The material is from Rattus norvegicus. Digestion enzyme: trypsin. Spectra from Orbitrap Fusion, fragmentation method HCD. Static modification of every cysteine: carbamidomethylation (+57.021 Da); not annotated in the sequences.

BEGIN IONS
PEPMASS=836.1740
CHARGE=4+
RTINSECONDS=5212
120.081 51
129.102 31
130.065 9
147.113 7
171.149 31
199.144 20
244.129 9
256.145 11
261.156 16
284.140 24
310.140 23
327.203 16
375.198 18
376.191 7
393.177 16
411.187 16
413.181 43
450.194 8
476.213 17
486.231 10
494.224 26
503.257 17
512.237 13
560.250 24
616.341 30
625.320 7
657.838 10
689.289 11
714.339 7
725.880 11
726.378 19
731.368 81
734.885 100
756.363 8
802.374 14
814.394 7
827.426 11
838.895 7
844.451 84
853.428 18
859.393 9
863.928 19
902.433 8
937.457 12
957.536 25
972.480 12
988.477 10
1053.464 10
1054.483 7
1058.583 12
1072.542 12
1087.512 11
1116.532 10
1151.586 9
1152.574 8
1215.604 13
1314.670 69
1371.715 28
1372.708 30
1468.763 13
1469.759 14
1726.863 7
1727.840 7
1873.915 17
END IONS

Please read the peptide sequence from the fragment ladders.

The neutral mass of the precursor (m/z 836.1740, 4+) is 3340.667 Da.

For the y series, read from the C-terminus and start from water plus a proton (19.018):
y1 147.113: +128.095 = K
y2 261.156: +114.043 = N
y3 375.198: +114.042 = N
y4 503.257: +128.059 = Q
y5 616.341: +113.084 = L/I
y6 731.368: +115.027 = D
y7 844.451: +113.083 = L/I
y8 957.536: +113.085 = L/I
y9 1058.583: +101.047 = T
y(n) 1371.715: +313.132 = an unresolved gap
y(n) 1468.763: +97.048 = P
From: last y ion; to: whole peptide (MH+); difference: 1872.91 = an unresolved gap

b series, N-terminal end first, starting from the mass of a proton (1.007):
b2 199.144: +198.137 = perhaps V + V
b3 327.203: +128.059 = Q
b(n) 689.289: +362.086 = an unresolved gap
b(n) 802.374: +113.085 = L/I
b(n) 859.393: +57.019 = G
b(n) 972.480: +113.087 = L/I
b(n) 1087.512: +115.032 = D
b(n) 1215.604: +128.092 = K
b(n) 1314.670: +99.066 = V
b(n) 1873.915: +559.245 = an unresolved gap

Together the steps give [gap 198.137]Q[gap 362.086]LGLDKV[gap 559.245]P[gap 313.132]TLLDLQNNK, with each open stretch written as its mass. Any L could be I.

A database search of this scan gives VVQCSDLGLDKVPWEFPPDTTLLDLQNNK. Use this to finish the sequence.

198.137 = VV (calculated 198.137)
362.086 = C[+57.0215]SD (calculated 362.090)
559.245 = PWEF (calculated 559.243)
313.132 = PDT (calculated 313.127)
The peptide's calculated mass is 3340.665 Da.

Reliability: confident
Annotated peaks:
147.113	y1
261.156	y2
375.198	y3
503.257	y4
616.341	y5
731.368	y6
844.451	y7
957.536	y8
1058.583	y9
1371.715	y12
1468.763	y13
734.885	y13(2+)
199.144	b2
327.203	b3
689.289	b6
802.374	b7
859.393	b8
972.480	b9
1087.512	b10
1215.604	b11
1314.670	b12
657.838	b12(2+)
863.928	b15(2+)
1873.915	b16
937.457	b16(2+)
129.102	y1-H2O
244.129	y2-NH3
486.231	y4-NH3
714.339	y6-NH3
827.426	y7-NH3
725.880	y13-H2O(2+)
726.378	y13-NH3(2+)
1727.840	y15-NH3
171.149	a2
256.145	int. PW-CO
284.140	int. PW
310.140	int. PPD
411.187	int. PPDT
413.181	int. PWE
512.237	int. PPDTT
560.250	int. PWEF
625.320	int. PPDTTL
120.081	Imm-F
1372.708	y12 M+1
1469.759	y13 M+1